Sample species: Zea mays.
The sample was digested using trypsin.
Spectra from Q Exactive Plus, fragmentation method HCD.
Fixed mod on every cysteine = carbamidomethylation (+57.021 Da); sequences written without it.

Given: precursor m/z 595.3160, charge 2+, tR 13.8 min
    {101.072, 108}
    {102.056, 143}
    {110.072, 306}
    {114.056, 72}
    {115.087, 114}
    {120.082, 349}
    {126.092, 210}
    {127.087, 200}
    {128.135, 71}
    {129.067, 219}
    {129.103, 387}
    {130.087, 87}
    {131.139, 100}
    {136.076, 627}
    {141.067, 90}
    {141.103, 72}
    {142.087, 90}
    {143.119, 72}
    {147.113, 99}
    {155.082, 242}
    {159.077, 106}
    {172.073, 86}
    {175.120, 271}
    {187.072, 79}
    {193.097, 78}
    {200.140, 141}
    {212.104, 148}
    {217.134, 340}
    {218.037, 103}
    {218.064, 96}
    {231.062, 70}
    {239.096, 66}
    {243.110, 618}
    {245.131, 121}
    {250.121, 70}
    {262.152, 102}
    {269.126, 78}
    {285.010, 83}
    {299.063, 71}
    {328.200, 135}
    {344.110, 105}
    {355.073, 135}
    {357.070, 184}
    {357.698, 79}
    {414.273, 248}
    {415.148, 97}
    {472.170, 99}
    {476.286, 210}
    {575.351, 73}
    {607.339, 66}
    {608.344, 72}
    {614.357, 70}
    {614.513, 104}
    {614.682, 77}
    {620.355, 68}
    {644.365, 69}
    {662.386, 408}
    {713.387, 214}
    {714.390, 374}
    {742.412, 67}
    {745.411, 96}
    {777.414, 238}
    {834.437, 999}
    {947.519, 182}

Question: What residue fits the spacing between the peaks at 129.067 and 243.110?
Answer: For a gap of 114.043, the match is asparagine (N), with residue mass 114.043.

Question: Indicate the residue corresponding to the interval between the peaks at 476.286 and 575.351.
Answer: For a gap of 99.065, the match is valine (V), with residue mass 99.068.

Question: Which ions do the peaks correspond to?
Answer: 101.072 a2 | 129.067 b2 | 175.120 y1 | 243.110 b3 | 262.152 y2 | 476.286 y4 | 575.351 y5 | 662.386 y6 | 777.414 y7 | 834.437 y8 | 947.519 y9

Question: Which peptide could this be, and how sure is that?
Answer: AGNLGDSVTISR (prob. 0.99)

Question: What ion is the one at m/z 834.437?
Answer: The annotation at m/z 834.437 is y8, which stands for the last 8 residues (GDSVTISR), charge 1+.

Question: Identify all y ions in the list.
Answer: y1, y2, y4, y5, y6, y7, y8 and y9.

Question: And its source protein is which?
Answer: 60S ribosomal protein L22-2 (B6U998), residues 59 to 70; it is shared, with other genes numbering 4.